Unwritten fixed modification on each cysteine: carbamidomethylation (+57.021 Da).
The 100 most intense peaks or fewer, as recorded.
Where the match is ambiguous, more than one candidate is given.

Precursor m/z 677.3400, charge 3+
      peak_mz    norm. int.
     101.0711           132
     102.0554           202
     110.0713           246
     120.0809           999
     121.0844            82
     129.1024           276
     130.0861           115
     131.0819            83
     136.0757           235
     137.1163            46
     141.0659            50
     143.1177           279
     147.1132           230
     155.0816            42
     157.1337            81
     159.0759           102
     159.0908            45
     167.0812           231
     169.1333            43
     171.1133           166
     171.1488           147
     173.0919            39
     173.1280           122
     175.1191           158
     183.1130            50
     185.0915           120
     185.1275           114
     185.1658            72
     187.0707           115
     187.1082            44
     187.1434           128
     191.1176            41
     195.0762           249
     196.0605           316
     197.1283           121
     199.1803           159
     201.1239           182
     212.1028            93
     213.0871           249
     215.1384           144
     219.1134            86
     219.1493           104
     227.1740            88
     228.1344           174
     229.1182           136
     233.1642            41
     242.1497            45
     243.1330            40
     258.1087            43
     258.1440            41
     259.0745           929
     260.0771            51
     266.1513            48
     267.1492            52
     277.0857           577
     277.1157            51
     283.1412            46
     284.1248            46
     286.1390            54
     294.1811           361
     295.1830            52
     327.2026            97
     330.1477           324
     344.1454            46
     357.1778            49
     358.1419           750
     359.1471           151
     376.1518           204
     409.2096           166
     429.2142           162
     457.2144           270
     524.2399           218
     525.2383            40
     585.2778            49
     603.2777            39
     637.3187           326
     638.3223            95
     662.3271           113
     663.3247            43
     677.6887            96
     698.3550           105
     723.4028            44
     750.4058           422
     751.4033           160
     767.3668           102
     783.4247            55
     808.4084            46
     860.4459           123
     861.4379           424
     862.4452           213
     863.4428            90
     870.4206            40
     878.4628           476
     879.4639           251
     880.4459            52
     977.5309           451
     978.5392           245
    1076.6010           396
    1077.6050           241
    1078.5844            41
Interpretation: PNDPNREMVVQLLDDFK
Reliability: 99%
Lower-ranked matches: none close
Mods: none | Elemental formula: C88H140N24O29S | Calculated monoisotopic mass: 2028.9939 Da | Mass error: +2.1 ppm | Source protein: SRSF protein kinase 1 (SRPK1, Q96SB4) | Residues: 136-152 | Species: Homo sapiens | Neutral mass: 2028.998 Da | Residues whose order the peaks leave open: P1-N2, D3-M8
Assignments: immonium F = 120.0809, y7 = 878.4628, y8 = 977.5309, y7-17 = 861.4379, y6 = 750.4058, y9 = 1076.6010, y2 = 294.1811, y5 = 637.3187, y1-18 = 129.1024, y7 isotope = 879.4639, b2-17 = 195.0762, y8 isotope = 978.5392, y9 isotope = 1077.6050, y1 = 147.1132, y4 = 524.2399, y7-17 isotope = 862.4452, immonium E = 102.0554, y3 = 409.2096, y6 isotope = 751.4033, immonium Q = 101.0711, y7-18 = 860.4459, y1-17 = 130.0861, int. VVQ = 327.2026, y5 isotope = 638.3223, b2 = 212.1028, y7-17 2nd isotope = 863.4428, immonium F isotope = 121.0844, y2 isotope = 295.1830, int. LDD = 344.1454, y4 isotope = 525.2383

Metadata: Taxonomy: Homo sapiens. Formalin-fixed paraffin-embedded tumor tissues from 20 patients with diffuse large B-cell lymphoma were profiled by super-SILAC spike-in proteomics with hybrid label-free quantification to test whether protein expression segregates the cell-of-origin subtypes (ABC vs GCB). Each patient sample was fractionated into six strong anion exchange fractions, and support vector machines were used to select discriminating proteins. Conditions of this sample: material: formalin-fixed paraffin-embedded tumor tissue; clinical group: diffuse large B-cell lymphoma; mixed: patient tumor and super-SILAC cell line standard; extract: tryptic peptides, strong anion exchange fractionation. The technique used to fragment the peptides was HCD.